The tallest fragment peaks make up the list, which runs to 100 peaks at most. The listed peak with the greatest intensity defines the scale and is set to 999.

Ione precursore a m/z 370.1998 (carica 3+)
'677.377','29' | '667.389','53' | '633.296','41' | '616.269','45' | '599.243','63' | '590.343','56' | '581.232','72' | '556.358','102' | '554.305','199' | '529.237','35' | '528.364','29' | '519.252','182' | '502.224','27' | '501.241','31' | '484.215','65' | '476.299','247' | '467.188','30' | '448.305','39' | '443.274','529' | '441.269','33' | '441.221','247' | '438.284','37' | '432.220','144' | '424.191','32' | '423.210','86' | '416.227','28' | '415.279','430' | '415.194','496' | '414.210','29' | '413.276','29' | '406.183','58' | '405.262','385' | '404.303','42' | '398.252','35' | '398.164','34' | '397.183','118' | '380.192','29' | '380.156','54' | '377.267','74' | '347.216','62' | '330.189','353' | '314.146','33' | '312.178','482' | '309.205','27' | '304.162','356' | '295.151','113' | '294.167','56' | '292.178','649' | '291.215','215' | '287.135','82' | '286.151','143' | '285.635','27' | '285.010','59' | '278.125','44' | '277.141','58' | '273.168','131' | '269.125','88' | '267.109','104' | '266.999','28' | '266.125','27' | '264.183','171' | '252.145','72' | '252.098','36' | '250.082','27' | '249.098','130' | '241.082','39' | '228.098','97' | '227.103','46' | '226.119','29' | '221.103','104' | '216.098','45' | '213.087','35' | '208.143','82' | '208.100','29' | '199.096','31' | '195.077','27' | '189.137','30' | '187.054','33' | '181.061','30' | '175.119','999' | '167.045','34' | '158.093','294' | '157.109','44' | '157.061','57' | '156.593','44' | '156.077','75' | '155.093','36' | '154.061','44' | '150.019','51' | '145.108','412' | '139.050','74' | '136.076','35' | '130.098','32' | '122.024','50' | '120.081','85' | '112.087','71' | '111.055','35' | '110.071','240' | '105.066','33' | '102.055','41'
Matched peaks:
175.119  y1
304.162  y2
432.220  y3
519.252  y4
633.296  y5
292.178  b1
405.262  b2
476.299  b3
590.343  b4
677.377  b5
157.109  y1-H2O
158.093  y1-NH3
286.151  y2-H2O
287.135  y2-NH3
414.210  y3-H2O
415.194  y3-NH3
208.100  y3-NH3++
501.241  y4-H2O
502.224  y4-NH3
616.269  y5-NH3
264.183  a1
377.267  a2
448.305  a3
216.098  internal SQ
102.055  E immonium
112.087  R-NH3 immonium
120.081  F immonium
145.108  whole tag
Best candidate: [iTRAQ4plex]-FLANSQER
Posterior probability: 99%
Not ruled out: n/a
PTMs: an iTRAQ 4-plex tag on the N-terminus | Formula: C45[13C]3H77N14[15N]O15 | Calculated mass: 1107.5795 Da | Mass error: -1.7 ppm | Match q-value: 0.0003 | Protein: Protein MENT (Ment, Q569E4) | Protein's organism: Mus musculus | Observed mass: 1107.578 Da | Order not shown by the fragments: none

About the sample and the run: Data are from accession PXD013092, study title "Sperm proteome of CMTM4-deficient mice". The biological source of the sample is Mus musculus. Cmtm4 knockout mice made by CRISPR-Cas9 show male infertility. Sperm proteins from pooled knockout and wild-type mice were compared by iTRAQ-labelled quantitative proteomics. Experimental condition: material: sperm; itraq mix: Cmtm4 knockout and wild type. Proteins were cut into peptides with trypsin. Spectra from Q Exactive.